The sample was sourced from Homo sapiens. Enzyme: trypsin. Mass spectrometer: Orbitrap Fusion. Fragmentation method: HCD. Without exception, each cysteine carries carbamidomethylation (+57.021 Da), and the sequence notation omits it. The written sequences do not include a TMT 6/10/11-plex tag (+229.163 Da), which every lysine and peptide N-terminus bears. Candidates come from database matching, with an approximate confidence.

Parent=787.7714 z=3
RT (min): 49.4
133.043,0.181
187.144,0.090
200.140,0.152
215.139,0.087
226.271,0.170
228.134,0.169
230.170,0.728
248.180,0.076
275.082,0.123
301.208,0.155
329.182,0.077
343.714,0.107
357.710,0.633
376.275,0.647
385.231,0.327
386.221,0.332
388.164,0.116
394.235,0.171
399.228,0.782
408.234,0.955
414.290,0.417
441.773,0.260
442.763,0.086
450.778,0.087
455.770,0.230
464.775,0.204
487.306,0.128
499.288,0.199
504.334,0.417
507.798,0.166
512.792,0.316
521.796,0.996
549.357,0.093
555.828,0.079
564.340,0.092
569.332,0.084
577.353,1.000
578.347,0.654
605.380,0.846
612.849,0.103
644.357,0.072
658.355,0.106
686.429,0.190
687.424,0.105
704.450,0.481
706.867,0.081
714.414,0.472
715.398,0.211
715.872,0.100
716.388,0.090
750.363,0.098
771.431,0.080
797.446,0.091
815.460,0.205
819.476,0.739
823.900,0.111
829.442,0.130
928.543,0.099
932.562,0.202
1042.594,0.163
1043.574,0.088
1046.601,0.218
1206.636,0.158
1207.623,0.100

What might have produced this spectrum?
#1 AIYHTLNLCNIDVTQK	0.99

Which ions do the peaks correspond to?
133.043	immonium C(cam)
187.144	int. TL-CO
200.140	int. LN-CO
215.139	int. TL
228.134	int. LN
230.170	whole tag
275.082	int. CN
301.208	b1
329.182	int. TLN
357.710	b4(2+)
376.275	y1
388.164	int. NLC
399.228	b5-H2O(2+)
408.234	b5(2+)
414.290	b2
455.770	b6-H2O(2+)
464.775	b6(2+)
487.306	y2-NH3
504.334	y2
512.792	b7-H2O(2+)
521.796	b7(2+)
549.357	a3
569.332	b8-H2O(2+)
577.353	b3
605.380	y3
658.355	b9(2+)
687.424	y4-NH3
704.450	y4
706.867	b10-NH3(2+)
714.414	b4
797.446	b5-H2O
815.460	b5
819.476	y5
928.543	b6
932.562	y6
1042.594	b7
1046.601	y7
1206.636	y8